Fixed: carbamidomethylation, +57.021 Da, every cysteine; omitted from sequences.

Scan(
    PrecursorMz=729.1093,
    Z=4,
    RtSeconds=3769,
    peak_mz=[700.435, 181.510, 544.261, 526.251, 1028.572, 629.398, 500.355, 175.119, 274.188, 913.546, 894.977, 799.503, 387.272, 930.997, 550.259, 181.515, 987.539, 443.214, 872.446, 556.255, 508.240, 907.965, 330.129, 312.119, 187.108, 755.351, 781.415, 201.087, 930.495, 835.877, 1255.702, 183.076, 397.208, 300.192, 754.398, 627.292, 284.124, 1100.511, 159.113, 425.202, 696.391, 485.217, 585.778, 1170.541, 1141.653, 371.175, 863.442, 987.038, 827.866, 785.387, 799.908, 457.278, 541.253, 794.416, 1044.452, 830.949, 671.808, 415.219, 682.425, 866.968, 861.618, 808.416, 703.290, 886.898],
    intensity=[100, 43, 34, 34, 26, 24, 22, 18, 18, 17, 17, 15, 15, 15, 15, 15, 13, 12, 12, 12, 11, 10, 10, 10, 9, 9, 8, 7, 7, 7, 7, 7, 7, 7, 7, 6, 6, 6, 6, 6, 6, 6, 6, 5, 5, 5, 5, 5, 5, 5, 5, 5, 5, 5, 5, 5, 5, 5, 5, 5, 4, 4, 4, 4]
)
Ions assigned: 175.119 = y1; 274.188 = y2; 387.272 = y3; 500.355 = y4; 629.398 = y5; 700.435 = y6; 799.503 = y7; 913.546 = y8; 457.278 = y8++; 1028.572 = y9; 1141.653 = y10; 1255.702 = y11; 808.416 = y15++; 872.446 = y16++; 907.965 = y17++; 201.087 = b2; 330.129 = b3; 443.214 = b4; 544.261 = b5; 754.398 = b7; 1170.541 = b11; 682.425 = y6-H2O; 799.908 = y15-NH3++; 863.442 = y16-H2O++; 183.076 = b2-H2O; 312.119 = b3-H2O; 425.202 = b4-H2O; 526.251 = b5-H2O; 415.219 = a4; 371.175 = internal PLC; 485.217 = internal PLCN; 556.255 = internal PLCNA; 627.292 = internal PLCNAA
Shortlist:
* EAELTPLCNAAQSDSANLDNVAELLVR (secure, 99%)
PTMs: only the fixed ones
Calculated monoisotopic mass: 2912.4186 Da
Precursor mass error: -3.6 ppm
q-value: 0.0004
Neutral mass: 2912.408 Da
Residues the ladder does not order: E1-A2, P6-L7, C8-A10, S13-A16

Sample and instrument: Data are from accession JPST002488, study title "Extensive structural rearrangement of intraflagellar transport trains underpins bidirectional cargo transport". Taxonomy: Chlamydomonas reinhardtii. The sample: strain: CC-4422 (dhc1b-3, mt+); genotype: dhc1b-3 temperature-sensitive dynein-2 heavy chain mutant; material: cilia; treatment: 34 °C for 10 hours, in situ DSSO cross-linking; medium: Tris-acetate-phosphate (TAP); extract: DSSO cross-linked peptides, size exclusion chromatography fraction; fraction: SEC A4. The protein sample was treated with trypsin for digestion. Instrument used: Orbitrap Eclipse.